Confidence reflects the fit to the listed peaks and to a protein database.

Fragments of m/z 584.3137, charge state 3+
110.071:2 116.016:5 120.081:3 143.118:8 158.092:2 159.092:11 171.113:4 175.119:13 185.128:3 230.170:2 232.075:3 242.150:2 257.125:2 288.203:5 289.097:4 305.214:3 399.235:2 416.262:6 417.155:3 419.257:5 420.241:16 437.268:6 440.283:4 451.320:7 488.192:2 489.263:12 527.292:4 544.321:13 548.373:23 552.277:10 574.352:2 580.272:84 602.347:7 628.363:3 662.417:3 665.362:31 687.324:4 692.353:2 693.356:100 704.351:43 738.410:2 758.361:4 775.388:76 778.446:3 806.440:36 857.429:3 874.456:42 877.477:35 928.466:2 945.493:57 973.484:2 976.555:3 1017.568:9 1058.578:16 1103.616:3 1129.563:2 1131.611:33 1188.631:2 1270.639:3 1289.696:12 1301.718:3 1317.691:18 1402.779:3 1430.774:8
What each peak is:
mz,ion
693.356,b3
580.272,b2
775.388,y6
945.493,y8
704.351,y5
874.456,y7
806.440,b4
877.477,b5
665.362,a3
420.241,b1
1058.578,y9
544.321,y4
175.119,y1
552.277,a2
143.118,int(AV-CO)
416.262,y3
288.203,y2
289.097,int(C(+57.02)Q)
171.113,int(AV)
687.324,y5-NH3
758.361,y6-NH3
527.292,y4-NH3
305.214,tag ion
778.446,a4
417.155,int(C(+57.02)QQ)
232.075,int(AC(+57.02))
857.429,y7-NH3
185.128,int(LA)
928.466,y8-NH3
257.125,int(QQ)
399.235,y3-NH3
488.192,int(AC(+57.02)QQ)
158.092,y1-NH3
242.150,int(QL)
ID: (+304.21)-DC(+57.02)ILAVAC(+57.02)QQLR, 0.99
Mods: a TMTpro tag on the N-terminus, carbamidomethylation on C2 and carbamidomethylation on C8; Elemental formula: C67[13C]7H128N20[15N]2O22S2; Theoretical neutral mass: 1749.9191 Da; Precursor mass error: +0.1 ppm; Matched intensity: 76%; Cleavages seen: 11 of 11; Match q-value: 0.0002; Protein's organism: Rattus norvegicus; Measured neutral mass: 1749.919 Da

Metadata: Derived from Rattus norvegicus. Sample details: material: hippocampus; time: aged (70 weeks old at start); tmt mix: ethanol gavage and water gavage rats; fraction: 7. The protein sample was treated with trypsin for digestion. Spectrometer: Q Exactive HF.